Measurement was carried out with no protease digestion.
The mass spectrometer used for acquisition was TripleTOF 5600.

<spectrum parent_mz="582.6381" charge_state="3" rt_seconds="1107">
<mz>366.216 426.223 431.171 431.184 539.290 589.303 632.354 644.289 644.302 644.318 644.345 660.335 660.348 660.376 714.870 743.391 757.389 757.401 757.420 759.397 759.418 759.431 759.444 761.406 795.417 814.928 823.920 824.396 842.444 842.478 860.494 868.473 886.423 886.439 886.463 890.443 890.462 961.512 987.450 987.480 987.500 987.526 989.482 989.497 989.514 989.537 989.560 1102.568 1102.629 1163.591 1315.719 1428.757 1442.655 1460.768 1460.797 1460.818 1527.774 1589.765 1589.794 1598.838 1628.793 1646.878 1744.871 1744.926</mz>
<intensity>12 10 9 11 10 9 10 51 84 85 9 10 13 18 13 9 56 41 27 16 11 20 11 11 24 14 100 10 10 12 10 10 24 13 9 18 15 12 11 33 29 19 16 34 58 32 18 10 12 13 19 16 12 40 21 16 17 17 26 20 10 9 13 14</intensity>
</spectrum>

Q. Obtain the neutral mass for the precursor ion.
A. The expression (m/z − 1.00728) × 3 evaluates to 1744.892 Da.

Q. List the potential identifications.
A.
#1 VGEFRAVTELGRPDAE | 99%

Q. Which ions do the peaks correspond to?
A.
431.171,y4+
589.303,b5+
632.354,a6+
644.302,y6+
660.348,b6+
757.389,y7+
759.418,b7+
795.417,y14++
814.928,y15-H2O++
823.920,y15++
842.444,b8-H2O+
860.494,b8+
886.423,y8+
961.512,a9+
987.480,y9+
989.497,b9+
1102.568,b10+
1315.719,b12+
1460.768,y13+
1527.774,b14+
1589.794,y14+
1598.838,b15+
1628.793,y15-H2O+
1646.878,y15+

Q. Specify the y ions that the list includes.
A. y4, y6, y7, y8, y9, y13, y14 and y15.

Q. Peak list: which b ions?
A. b5, b6, b7, b8, b9, b10, b12, b14 and b15.

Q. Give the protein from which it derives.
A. HLA class II histocompatibility antigen, DRB1 beta chain (HLA-DRB1, P01911), residues 73 to 88.

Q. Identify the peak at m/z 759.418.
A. The ion observed at m/z 759.418 is b7+. It represents the first 7 residues (VGEFRAV), charge 1+.